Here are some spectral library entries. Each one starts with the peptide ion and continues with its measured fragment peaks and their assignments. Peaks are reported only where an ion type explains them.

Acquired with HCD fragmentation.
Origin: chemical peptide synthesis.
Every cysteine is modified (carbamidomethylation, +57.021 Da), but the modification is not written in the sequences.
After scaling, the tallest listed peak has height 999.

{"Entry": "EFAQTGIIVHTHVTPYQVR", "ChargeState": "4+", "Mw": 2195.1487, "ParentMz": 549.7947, "mz": [120.081, 136.076, 175.120, 191.118, 200.103, 201.124, 219.114, 249.123, 259.108, 272.162, 330.147, 331.684, 347.173, 382.212, 458.205, 483.941, 540.644, 541.795, 574.320, 610.329, 619.328, 640.696, 662.363, 668.859, 725.400, 725.902, 763.401, 810.461, 860.983, 861.483, 916.498], "y": [385, 134, 165, 184, 384, 164, 199, 489, 226, 137, 280, 725, 175, 154, 131, 222, 261, 339, 789, 159, 301, 255, 999, 501, 574, 667, 328, 386, 558, 657, 192], "annotation": ["immonium F", "immonium Y", "y1", "int(FA-CO)", "int(AQ)", "int(VT)", "int(FA)", "a2", "b2-H2O", "int(TGI)", "b3-H2O", "y5^2", "int(FAQ)", "y6^2", "b4-H2O", "y12^3", "y14^3", "y9-H2O^2", "y15^3", "y10-H2O^2", "y10^2", "y17^3", "y5", "y11^2", "y12^2", "y12^2 13C", "y6", "y14^2", "y15^2", "y15^2 13C", "y16-NH3^2"]}
Conf.: very strong, 99%

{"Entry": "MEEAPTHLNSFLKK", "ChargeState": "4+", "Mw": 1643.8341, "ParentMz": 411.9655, "mz": [110.072, 120.081, 129.102, 130.086, 147.113, 233.095, 242.186, 261.090, 275.207, 388.291, 395.564, 419.243, 493.793, 535.361, 544.317, 583.838, 584.333, 592.843, 622.392, 628.361, 736.438, 849.515], "y": [71, 268, 416, 62, 173, 289, 75, 200, 93, 139, 525, 136, 274, 61, 235, 83, 114, 999, 82, 419, 92, 63], "annotation": ["immonium H", "immonium F", "y1-H2O", "y1-NH3", "y1", "a2", "int(LK)", "b2", "y2", "y3", "y10^3", "y11^3", "y8^2", "y4", "y9^2", "y10-H2O^2", "y10-NH3^2", "y10^2", "y5", "y11^2", "y6", "y7"]}
Conf.: very strong, 99%

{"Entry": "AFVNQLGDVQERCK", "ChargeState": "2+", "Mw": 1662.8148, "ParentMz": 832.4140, "mz": [129.102, 147.113, 191.118, 214.119, 219.113, 243.108, 307.143, 318.181, 342.177, 356.192, 361.186, 432.224, 463.244, 543.258, 560.282, 592.290, 608.295, 616.807, 645.373, 656.345, 665.316, 673.366, 673.828, 714.849, 720.346, 723.362, 759.360, 788.384, 796.897, 801.411, 802.384, 819.415, 823.415, 823.904, 845.419, 934.439, 973.456, 974.442, 991.462, 1086.528, 1104.546, 1201.590, 1215.583, 1232.605, 1329.615, 1346.648, 1357.674, 1445.721], "y": [40, 31, 131, 64, 412, 97, 76, 192, 95, 45, 36, 90, 165, 92, 217, 121, 53, 101, 31, 125, 103, 192, 628, 69, 187, 679, 32, 44, 157, 125, 106, 462, 197, 799, 139, 154, 68, 51, 999, 34, 479, 32, 40, 188, 42, 266, 58, 45], "annotation": ["y1-H2O", "y1", "a2", "int(VN)", "b2", "int(NQ)", "y2", "b3", "int(VNQ)", "int(NQL)", "int(FVN)", "b4", "y3", "b5-NH3", "b5", "y4", "y10-NH3^2", "y10^2", "a6", "b6-NH3", "y11-NH3^2", "b6", "y11^2", "y12-NH3^2", "y5", "y12^2", "b13^2", "y13-NH3^2", "y13^2", "y6-H2O", "y6-NH3", "y6", "prec-H2O^2", "prec-NH3^2", "b8", "y7", "y8-H2O", "y8-NH3", "y8", "y9-H2O", "y9", "b11", "y10-NH3", "y10", "y11-NH3", "y11", "b12", "y12"]}
Conf.: very strong, 99%

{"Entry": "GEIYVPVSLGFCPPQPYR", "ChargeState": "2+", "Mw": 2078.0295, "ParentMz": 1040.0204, "mz": [136.075, 169.133, 175.118, 187.071, 197.127, 235.143, 249.158, 263.137, 272.160, 277.154, 284.160, 300.154, 323.170, 418.203, 435.228, 463.218, 740.369, 757.396, 917.426, 1121.520, 1234.602, 1321.634, 1420.686, 1517.755], "y": [216, 182, 75, 229, 107, 79, 148, 94, 134, 116, 65, 731, 115, 112, 209, 94, 213, 397, 119, 384, 105, 263, 67, 999], "annotation": ["immonium Y", "int(VP-CO)", "y1", "b2", "int(VP)", "int(YV-CO)", "int(IY-CO)", "int(YV)", "a3", "int(IY)", "int(PVS)", "b3", "int(PPQ)", "y3-NH3", "y3", "b4", "y6-NH3", "y6", "y7", "y9", "y10", "y11", "y12", "y13"]}
Conf.: very strong, 99%